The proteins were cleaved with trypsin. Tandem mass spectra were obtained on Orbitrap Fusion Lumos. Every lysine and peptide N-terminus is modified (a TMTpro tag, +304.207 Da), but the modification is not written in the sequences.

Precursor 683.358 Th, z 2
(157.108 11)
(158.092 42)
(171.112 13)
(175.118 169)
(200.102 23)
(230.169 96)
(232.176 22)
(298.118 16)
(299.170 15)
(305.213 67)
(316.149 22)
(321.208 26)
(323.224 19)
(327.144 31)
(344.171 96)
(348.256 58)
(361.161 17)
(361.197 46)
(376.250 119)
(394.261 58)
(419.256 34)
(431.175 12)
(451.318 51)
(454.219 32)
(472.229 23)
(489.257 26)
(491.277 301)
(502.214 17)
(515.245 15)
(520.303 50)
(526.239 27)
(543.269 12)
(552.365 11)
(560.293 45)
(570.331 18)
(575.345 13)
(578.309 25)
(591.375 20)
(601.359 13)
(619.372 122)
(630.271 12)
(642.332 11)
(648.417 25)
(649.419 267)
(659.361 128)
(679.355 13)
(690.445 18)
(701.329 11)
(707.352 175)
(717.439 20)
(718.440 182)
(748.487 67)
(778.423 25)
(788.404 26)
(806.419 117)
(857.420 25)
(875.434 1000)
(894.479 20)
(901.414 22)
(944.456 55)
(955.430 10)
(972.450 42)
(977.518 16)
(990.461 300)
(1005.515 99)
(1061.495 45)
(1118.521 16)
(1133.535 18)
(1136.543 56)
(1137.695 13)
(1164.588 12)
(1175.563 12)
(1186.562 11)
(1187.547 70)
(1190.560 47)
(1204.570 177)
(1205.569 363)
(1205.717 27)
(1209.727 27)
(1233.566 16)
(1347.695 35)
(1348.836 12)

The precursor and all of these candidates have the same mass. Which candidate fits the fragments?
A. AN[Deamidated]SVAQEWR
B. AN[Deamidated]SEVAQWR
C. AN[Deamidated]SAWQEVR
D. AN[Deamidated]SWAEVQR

Candidate B, AN[Deamidated]SEVAQWR. b and y ions that find a matching peak: 9 for A, 14 for B, 7 for C and 7 for D.

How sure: 99%
Peak labels:
157.108 y1-H2O
158.092 y1-NH3
171.112 internal VA
175.118 y1
200.102 internal AQ
299.170 internal VAQ
305.213 intact tag
316.149 internal SEV
344.171 y2-NH3
348.256 a1
361.197 y2
376.250 b1
431.175 internal N[Deamidated]SEV
472.229 y3-NH3
489.257 y3
491.277 b2
543.269 y4-NH3
560.293 y4
578.309 b3
642.332 y5-NH3
659.361 y5
679.355 a4
707.352 b4
778.423 a5
788.404 y6
806.419 b5
857.420 y7-H2O
875.434 y7
972.450 y8-H2O
977.518 a7
990.461 y8
1005.515 b7